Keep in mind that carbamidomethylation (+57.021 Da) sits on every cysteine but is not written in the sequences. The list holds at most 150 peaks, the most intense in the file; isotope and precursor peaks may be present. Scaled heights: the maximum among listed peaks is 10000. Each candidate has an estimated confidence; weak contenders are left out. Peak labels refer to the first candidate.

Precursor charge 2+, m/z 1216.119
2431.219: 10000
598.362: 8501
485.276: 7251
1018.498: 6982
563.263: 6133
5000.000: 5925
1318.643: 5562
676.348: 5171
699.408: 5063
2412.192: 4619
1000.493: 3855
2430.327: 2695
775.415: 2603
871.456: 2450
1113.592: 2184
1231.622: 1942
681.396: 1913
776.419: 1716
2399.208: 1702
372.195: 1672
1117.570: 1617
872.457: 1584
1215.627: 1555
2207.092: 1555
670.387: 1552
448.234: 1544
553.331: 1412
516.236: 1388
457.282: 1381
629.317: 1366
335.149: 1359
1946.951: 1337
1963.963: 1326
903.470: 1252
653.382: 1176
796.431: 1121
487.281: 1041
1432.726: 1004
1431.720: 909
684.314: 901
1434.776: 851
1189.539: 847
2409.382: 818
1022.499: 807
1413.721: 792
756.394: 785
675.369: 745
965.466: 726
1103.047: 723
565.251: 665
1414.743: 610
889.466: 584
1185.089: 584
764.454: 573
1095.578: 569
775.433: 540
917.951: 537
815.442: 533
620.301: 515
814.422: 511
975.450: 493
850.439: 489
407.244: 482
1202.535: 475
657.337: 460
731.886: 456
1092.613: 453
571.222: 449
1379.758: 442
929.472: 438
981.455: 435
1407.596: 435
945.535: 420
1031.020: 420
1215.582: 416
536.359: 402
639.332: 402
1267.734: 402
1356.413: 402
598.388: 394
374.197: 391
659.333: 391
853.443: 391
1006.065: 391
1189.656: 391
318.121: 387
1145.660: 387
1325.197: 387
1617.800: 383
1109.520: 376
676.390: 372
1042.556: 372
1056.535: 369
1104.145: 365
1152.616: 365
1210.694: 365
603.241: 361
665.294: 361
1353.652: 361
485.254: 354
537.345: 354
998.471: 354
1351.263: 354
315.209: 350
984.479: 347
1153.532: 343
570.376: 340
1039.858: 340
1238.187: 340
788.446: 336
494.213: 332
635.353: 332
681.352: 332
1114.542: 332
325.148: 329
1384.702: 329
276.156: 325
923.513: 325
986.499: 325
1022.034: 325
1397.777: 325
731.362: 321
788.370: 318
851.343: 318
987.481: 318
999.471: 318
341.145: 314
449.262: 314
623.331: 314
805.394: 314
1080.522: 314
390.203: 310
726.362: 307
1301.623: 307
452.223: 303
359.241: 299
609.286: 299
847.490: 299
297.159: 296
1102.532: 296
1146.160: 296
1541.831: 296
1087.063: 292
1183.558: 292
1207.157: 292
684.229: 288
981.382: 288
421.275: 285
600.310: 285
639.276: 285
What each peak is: 318.121 -> y2-NH3, 335.149 -> y2, 372.195 -> b3, 448.234 -> y3, 457.282 -> a4, 485.276 -> b4, 563.263 -> y4, 598.362 -> b5, 676.348 -> y5, 681.396 -> b6-H2O, 699.408 -> b6, 775.415 -> y6, 776.419 -> y6 13C, 796.431 -> b7-H2O, 814.422 -> b7, 853.443 -> b8-H2O, 871.456 -> b8, 872.457 -> b8 13C, 903.470 -> y7, 965.466 -> y17-NH3++, 1000.493 -> b9, 1018.498 -> y8, 1095.578 -> b10-H2O, 1113.592 -> b10, 1117.570 -> y9, 1231.622 -> y10, 1301.623 -> y11-NH3, 1318.643 -> y11, 1413.721 -> b13, 1431.720 -> y12, 1432.726 -> y12 13C, 1617.800 -> y14, 1946.951 -> y17, 2207.092 -> y19, 2431.219 -> precursor
Match: (pyro)-QIFLLTDGEISNVDQVLDLCR - 99%
Mods: cyclisation to pyroglutamate on the N-terminus | Formula: C106H171N27O36S | Matched intensity: 57% | Cleavages seen: 18 of 20 | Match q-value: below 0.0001 | Neutral mass: 2430.223 Da | Order not shown by the fragments: Q1-I2, C20-R21

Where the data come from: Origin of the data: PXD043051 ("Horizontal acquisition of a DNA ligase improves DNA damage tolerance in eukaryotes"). The sample comes from Adineta vaga. Conditions of this sample: material: whole animal soluble protein extract. Peptides were generated by digestion with trypsin. Mass spectrometer: timsTOF Pro.